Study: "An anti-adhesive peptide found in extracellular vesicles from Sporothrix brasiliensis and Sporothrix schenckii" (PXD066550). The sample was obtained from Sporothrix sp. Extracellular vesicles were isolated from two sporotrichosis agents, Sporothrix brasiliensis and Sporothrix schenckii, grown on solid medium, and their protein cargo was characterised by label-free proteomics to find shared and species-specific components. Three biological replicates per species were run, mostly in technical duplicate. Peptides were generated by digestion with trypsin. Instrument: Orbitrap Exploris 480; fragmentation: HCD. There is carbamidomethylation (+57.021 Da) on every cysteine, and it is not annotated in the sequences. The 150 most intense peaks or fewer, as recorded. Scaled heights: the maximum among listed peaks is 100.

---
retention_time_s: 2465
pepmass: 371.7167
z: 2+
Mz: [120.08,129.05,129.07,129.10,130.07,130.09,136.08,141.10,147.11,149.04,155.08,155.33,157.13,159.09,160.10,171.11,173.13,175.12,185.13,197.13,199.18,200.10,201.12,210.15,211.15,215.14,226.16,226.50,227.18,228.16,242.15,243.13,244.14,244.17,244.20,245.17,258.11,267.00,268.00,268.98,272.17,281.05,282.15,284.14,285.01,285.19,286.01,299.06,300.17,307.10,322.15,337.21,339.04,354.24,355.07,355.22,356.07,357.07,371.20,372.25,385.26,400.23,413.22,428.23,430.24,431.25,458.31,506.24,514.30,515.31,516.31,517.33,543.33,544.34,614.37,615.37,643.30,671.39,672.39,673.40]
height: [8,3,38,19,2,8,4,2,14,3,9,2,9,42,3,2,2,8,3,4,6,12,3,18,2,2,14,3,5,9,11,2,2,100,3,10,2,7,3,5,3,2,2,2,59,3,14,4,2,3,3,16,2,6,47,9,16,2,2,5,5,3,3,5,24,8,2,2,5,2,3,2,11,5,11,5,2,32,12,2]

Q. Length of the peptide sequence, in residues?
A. 7 residues in total.

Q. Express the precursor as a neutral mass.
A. 741.419 Da, where the mass equals 2 times (m/z − 1.00728).

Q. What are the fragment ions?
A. [(147.11, "y1 +K"), (244.17, "y2 +P"), (430.24, "y3 +W"), (543.33, "y4 +L"), (614.37, "y5 +A"), (671.39, "y6 +G"), (129.07, "b2 +AG"), (200.10, "b3 +A"), (129.10, "y1-H2O"), (130.09, "y1-NH3"), (226.16, "y2-H2O"), (413.22, "y3-NH3"), (157.13, "internal AL-CO"), (185.13, "internal AL"), (242.15, "internal GAL"), (272.17, "internal LW-CO"), (284.14, "internal WP"), (300.17, "internal LW"), (428.23, "internal GALW"), (159.09, "Imm-W"), (160.10, "Imm-W iso1"), (245.17, "y2 iso1"), (431.25, "y3 iso1"), (544.34, "y4 iso1"), (615.37, "y5 iso1"), (672.39, "y6 iso1"), (673.40, "y6 iso2")]

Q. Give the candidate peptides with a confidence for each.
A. AGALWPK, very high

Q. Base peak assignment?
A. The m/z 244.17 peak is y2, meaning the last 2 residues (PK), charge 1+.

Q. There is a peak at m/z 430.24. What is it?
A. You are looking at y3 at m/z 430.24, which corresponds to the last 3 residues (WPK), charge 1+.

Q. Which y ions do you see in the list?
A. y1, y2, y3, y4, y5 and y6.